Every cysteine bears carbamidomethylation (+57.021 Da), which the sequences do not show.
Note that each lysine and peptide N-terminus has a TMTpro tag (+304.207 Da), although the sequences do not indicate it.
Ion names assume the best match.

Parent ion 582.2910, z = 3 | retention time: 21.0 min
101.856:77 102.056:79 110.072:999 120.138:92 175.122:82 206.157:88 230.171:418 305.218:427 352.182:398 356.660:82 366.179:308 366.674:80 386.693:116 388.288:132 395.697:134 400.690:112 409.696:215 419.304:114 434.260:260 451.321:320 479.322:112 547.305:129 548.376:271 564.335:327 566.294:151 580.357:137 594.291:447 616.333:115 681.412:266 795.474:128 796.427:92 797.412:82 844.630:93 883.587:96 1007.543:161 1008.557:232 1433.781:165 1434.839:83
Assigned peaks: 451.321 [y1+ +K], 580.357 [y2+ +E], 681.412 [y3+ +T], 796.427 [y4+ +D], 434.260 [b1+ +E], 594.291 [b2+ +C], 366.179 [b3++ +H], 409.696 [b4++ +S], 400.690 [b4-H2O++], 566.294 [a2+], 102.056 [immonium E], 110.072 [immonium H], 305.218 [whole tag]
Proposed peptide: ECHSMDTEK
Confidence: 99%
Close rivals: none
Theoretical neutral mass: 1743.8417 Da
Bond coverage: 8 of 8
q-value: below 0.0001
Protein: Vacuolar protein sorting 13D (Vps13d, B1ART2)
Protein positions: 3132-3140
Species: Mus musculus

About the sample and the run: Sample source (organism): Mus musculus. Recorded for this sample: material: medial prefrontal cortex. The digesting enzyme was trypsin. The mass spectrometer used for acquisition was Orbitrap Fusion Lumos.